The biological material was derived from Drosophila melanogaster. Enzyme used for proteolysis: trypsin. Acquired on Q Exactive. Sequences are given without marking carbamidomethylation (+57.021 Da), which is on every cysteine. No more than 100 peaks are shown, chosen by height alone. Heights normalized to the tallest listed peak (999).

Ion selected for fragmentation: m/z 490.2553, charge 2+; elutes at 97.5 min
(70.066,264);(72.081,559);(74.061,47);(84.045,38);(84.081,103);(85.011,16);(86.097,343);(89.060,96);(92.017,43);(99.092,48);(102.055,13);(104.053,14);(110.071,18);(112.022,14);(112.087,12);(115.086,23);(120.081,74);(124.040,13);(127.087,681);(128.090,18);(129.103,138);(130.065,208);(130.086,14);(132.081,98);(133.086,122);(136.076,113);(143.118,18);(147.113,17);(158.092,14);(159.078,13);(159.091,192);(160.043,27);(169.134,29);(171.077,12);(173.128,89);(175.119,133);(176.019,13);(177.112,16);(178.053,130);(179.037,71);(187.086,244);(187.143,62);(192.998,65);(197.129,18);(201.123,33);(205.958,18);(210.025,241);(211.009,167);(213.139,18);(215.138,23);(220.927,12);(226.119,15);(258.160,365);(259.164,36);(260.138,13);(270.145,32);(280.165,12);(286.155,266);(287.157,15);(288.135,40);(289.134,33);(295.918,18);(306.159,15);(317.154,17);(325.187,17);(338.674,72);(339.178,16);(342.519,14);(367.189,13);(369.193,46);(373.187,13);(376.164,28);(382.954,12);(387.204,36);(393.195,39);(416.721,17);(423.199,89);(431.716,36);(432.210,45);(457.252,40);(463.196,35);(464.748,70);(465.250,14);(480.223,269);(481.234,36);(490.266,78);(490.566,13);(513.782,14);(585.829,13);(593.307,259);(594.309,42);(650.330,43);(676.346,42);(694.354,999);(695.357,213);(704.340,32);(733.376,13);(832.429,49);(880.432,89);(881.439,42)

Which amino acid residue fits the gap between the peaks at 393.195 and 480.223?
Gap 87.028: serine (S), residue mass 87.032.

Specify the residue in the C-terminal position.
R, arginine.

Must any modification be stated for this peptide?
No, nothing to report.

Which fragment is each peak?
175.119 [y1 +R] | 306.159 [y2 +M] | 393.195 [y3 +S] | 480.223 [y4 +S] | 593.307 [y5 +I] | 694.354 [y6 +T] | 880.432 [y7 +W] | 286.155 [b2 +VW] | 387.204 [b3 +T] | 158.092 [y1-NH3] | 289.134 [y2-NH3] | 376.164 [y3-NH3] | 463.196 [y4-NH3] | 676.346 [y6-H2O] | 338.674 [y6-H2O++] | 431.716 [y7-H2O++] | 432.210 [y7-NH3++] | 369.193 [b3-H2O] | 258.160 [a2] | 173.128 [int. IS-CO] | 187.143 [int. TI-CO] | 197.129 [int. TI-H2O] | 201.123 [int. IS] | 215.138 [int. TI] | 260.138 [int. WT-CO] | 288.135 [int. WT] | 72.081 [imm(V)] | 74.061 [imm(T)] | 86.097 [imm(L/I)] | 104.053 [imm(M)] | 112.087 [imm(R-NH3)] | 159.091 [imm(W)] | 259.164 [a2 isotope] | 287.157 [b2 isotope] | 339.178 [y6-H2O++ isotope] | 594.309 [y5 isotope] | 695.357 [y6 isotope] | 881.439 [y7 isotope]

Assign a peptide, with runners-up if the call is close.
VWTISSMR (confidence 0.99)

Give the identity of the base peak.
m/z 694.354 is y6: the last 6 residues (TISSMR), charge 1+.

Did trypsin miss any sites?
Count: 0.